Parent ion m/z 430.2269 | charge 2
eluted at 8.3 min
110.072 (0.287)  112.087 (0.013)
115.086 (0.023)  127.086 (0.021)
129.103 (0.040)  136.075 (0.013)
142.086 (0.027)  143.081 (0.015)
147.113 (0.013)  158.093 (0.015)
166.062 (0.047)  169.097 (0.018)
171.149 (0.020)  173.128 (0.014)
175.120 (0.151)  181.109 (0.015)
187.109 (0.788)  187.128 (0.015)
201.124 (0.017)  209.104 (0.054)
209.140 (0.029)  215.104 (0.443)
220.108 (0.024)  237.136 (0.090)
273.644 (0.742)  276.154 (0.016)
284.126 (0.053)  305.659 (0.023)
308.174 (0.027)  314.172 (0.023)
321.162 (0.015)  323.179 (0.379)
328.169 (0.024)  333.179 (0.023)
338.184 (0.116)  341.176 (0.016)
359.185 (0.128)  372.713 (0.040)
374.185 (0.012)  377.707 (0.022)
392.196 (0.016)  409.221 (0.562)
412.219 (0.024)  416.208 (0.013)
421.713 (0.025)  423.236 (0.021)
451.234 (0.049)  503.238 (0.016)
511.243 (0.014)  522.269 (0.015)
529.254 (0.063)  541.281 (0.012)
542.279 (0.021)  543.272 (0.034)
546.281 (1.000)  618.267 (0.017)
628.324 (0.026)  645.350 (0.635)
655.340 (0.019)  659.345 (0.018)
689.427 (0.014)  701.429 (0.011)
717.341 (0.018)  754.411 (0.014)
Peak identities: 110.072 -> immonium H; 112.087 -> immonium R-NH3; 136.075 -> immonium Y; 158.093 -> y1-NH3; 175.120 -> y1; 181.109 -> int(HA-CO); 187.109 -> a2; 209.104 -> int(HA); 209.140 -> int(VH-CO); 215.104 -> b2; 237.136 -> int(VH); 273.644 -> y4 2+; 308.174 -> int(VHA); 314.172 -> b3; 323.179 -> y5 2+; 338.184 -> y2; 372.713 -> y6 2+; 392.196 -> y3-NH3; 409.221 -> y3; 421.713 -> parent-NH3 2+; 423.236 -> a4; 451.234 -> b4; 522.269 -> b5; 529.254 -> y4-NH3; 546.281 -> y4; 628.324 -> y5-NH3; 645.350 -> y5
Sequence: DVVHAYR (confident)
Mods: none
Matched intensity: 87%
Cleavages seen: 6 of 6
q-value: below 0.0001
Protein's organism: Acididesulfobacillus acetoxydans
Precursor neutral mass: 858.439 Da

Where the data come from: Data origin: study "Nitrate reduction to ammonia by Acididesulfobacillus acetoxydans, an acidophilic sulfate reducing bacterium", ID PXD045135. Source species: Acididesulfobacillus acetoxydans. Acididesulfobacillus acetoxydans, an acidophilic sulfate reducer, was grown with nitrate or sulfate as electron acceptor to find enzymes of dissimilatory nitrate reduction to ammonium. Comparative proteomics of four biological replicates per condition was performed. Sample details: strain: DSM 29876; material: cells; medium: anoxic basal medium with glycerol and yeast extract; time: mid-exponential phase; treatment: nitrate as electron acceptor (20 mM nitrate). The proteins had been digested by trypsin. MS/MS on Orbitrap Exploris 480, fragmentation by HCD.